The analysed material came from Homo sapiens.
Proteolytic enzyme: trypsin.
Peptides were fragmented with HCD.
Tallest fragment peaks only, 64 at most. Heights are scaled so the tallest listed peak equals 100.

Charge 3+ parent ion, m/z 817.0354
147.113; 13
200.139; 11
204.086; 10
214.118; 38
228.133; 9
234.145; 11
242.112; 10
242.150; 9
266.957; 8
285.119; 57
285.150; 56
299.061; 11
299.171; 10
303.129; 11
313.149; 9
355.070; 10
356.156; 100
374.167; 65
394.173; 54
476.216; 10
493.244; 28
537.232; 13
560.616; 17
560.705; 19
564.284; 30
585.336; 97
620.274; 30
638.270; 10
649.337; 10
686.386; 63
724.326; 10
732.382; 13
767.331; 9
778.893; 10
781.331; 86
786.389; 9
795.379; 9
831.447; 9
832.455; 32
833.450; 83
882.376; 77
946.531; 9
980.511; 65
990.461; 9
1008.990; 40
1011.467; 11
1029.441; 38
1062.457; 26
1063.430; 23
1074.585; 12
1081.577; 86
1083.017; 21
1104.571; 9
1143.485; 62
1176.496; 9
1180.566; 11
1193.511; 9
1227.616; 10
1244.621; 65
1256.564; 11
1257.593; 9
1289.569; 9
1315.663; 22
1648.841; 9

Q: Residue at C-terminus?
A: Lysine, written K.

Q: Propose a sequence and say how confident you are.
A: GNTC(+57.02)LENGSFLLNFTGC(+57.02)AVC(+57.02)SK
P(correct): 0.99

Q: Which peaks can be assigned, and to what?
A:
781.33,y7
882.38,y8
1143.49,y10
394.17,y3
1008.99,y18 2+
1029.44,y9
620.27,y11-NH3 2+
564.28,y5
493.24,y4
1063.43,b10-NH3
147.11,y1
1256.56,y11
234.15,y2
724.33,y6
476.22,y4-NH3
1289.57,b12-NH3
1193.51,b11
1176.50,b11-NH3

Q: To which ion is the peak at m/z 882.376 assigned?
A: The peak at m/z 882.376 is assigned to y8, which represents the last 8 residues (TGCAVCSK), charge 1+.